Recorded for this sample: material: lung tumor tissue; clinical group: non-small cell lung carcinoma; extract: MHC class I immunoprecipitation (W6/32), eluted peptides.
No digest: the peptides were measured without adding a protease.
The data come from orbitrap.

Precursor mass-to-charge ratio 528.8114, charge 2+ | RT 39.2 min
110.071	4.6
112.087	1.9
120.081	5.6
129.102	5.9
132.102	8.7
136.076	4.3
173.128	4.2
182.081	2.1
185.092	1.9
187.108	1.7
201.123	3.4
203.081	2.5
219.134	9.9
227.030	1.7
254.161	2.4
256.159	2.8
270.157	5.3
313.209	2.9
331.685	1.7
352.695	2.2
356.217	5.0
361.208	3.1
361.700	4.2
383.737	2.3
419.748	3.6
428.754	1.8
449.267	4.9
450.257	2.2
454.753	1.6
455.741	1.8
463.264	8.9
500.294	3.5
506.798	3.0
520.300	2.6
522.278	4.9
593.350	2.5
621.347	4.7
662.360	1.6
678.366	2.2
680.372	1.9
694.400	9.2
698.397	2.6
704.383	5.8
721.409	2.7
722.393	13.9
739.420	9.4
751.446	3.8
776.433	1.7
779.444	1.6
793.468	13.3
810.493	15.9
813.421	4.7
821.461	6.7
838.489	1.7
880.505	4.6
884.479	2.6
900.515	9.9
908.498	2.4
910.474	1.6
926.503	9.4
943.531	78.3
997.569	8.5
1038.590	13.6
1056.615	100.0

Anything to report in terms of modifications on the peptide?
Negative.

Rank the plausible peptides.
RPREVTVSL, probability 0.99

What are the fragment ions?
1056.615: p; 810.493: a7; 722.393: b6-NH3; 219.134: y2; 900.515: y8; 739.420: b6; 463.264: b8²⁺; 132.102: y1; 821.461: b7-NH3; 270.157: b4²⁺; 522.278: b4-NH3; 621.347: b5-NH3; 361.700: b6-NH3²⁺; 419.748: b7²⁺; 201.123: y2-H2O; 361.208: b6-H2O²⁺; 721.409: b6-H2O; 520.300: p-NH3²⁺; 908.498: b8-NH3; 254.161: b2; 112.087: immonium R-NH3; 838.489: b7; 454.753: b8-NH3²⁺

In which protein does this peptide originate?
Phosphoinositide 3-kinase regulatory subunit 6 (PIK3R6, Q5UE93), residues 602 to 610.